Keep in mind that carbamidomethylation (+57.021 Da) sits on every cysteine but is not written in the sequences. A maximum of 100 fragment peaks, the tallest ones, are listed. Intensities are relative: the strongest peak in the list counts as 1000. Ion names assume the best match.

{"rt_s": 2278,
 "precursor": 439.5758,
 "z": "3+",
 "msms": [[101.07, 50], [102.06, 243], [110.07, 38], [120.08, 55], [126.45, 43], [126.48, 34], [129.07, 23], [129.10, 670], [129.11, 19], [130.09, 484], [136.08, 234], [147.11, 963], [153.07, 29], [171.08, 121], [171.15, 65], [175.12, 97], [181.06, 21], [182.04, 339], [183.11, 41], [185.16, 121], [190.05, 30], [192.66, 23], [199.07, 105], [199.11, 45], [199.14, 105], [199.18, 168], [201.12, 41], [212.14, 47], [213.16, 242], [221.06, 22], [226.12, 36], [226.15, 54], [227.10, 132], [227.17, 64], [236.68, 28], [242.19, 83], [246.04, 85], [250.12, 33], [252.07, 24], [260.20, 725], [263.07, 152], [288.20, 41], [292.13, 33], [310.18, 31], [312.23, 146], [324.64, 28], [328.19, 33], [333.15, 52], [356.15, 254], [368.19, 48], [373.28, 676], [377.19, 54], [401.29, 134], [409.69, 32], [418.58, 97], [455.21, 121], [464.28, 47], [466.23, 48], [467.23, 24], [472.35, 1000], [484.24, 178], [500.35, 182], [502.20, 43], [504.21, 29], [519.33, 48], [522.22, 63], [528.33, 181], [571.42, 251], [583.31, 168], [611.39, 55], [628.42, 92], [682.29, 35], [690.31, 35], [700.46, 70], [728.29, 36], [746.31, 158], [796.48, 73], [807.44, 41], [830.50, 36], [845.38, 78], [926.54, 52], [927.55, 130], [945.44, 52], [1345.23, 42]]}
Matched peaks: 147.11 [y1 +K], 260.20 [y2 +I], 373.28 [y3 +L], 472.35 [y4 +V], 236.68 [y4++], 571.42 [y5 +V], 700.46 [y6 +E], 926.54 [y8 +PE], 263.07 [b2 +DM[Oxidation]], 746.31 [b6], 845.38 [b7 +V], 129.10 [y1-H2O], 130.09 [y1-NH3], 242.19 [y2-H2O], 199.07 [b2-CH4SO], 728.29 [b6-H2O], 171.15 [int(VV-CO)], 185.16 [int(VL-CO)], 199.11 [int(PE-CO)], 199.14 [int(VV)], 199.18 [int(LI-CO)], 213.16 [int(VL)], 226.15 [int(KP)], 227.10 [int(PE)], 227.17 [int(LI)], 312.23 [int(VVL)], 356.15 [int(PEE)], 455.21 [int(PEEV)], 484.24 [int(KPEE)], 102.06 [Imm-E]
Proposed sequence: DM[Oxidation]KPEEVVLIK
Confidence: near certain
Other contenders: nothing close
Monoisotopic mass: 1315.7057 Da | Error: -0.1 ppm | Share of listed intensity explained: 68% | Cleavages seen: 8 of 10 | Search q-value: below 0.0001 | Source protein: GA4 desaturase (SMACR_01528, A0A8S8ZZE0) | Protein positions: 304-314 | Neutral mass: 1315.706 Da | Order not shown by the fragments: D1-M2, P4-E5

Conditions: In terms of species, the sample is from Sordaria macrospora. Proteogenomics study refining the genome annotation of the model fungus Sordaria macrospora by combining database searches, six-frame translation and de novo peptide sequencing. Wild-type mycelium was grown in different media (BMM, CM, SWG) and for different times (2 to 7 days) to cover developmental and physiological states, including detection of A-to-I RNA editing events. Experimental condition: strain: R19027 (wild type); genotype: wild type; genome: PRJNA391581; material: mycelium; time: 7 days; medium: BMM liquid medium; method: trypsin digestion, pH 8. Peptides were produced with trypsin as the protease.